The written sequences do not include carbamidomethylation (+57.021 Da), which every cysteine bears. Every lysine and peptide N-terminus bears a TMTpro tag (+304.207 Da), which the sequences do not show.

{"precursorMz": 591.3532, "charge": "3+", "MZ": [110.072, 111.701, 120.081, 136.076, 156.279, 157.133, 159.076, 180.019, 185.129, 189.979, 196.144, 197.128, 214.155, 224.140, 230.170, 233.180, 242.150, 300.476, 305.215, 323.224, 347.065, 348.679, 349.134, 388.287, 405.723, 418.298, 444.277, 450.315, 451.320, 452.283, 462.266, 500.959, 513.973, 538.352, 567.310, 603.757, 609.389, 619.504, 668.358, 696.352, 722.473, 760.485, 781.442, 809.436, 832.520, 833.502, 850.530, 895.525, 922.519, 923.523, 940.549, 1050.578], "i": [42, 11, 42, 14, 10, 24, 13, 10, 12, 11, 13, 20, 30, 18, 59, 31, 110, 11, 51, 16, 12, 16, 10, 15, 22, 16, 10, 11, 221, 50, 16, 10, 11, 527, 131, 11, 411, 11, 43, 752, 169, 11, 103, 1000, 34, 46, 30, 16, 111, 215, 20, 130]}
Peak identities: y1 +K at 451.320, y2 +S at 538.352, y3 +A at 609.389, y4 +L at 722.473, y5 +Q at 850.530, b1 +F at 452.283, b2 +D at 567.310, b3 +E at 696.352, b4 +L at 809.436, b5 +L at 922.519, b6 +Q at 1050.578, y5-H2O at 832.520, y5-NH3 at 833.502, a3 at 668.358, a4 at 781.442, int(LA-CO) at 157.133, int(AS) at 159.076, int(LA) at 185.129, int(LQ-CO) at 214.155, int(LQ) at 242.150, Imm-F at 120.081, whole tag at 305.215
Best hit: FDELLQLASK
P(correct): 99%
Formula: C69[13C]14H136N14[15N]4O23
Intensity explained: 85%
Bond coverage: 9 of 9
Source protein: 4'-phosphopantetheine phosphatase (PANK4, A0A9F2KVL7)
Residues: 230-239
Species: Python bivittatus
Neutral mass: 1771.038 Da

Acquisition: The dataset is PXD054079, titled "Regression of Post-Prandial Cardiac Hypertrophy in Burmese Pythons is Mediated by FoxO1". The sample material stems from Python bivittatus. The sample: material: heart ventricle tissue; mixed: pooled feeding timepoints (TMT multiplex). The protein sample was treated with trypsin for digestion. Recorded on Q Exactive HF-X. Note that fragments of known charge are reported as if singly charged.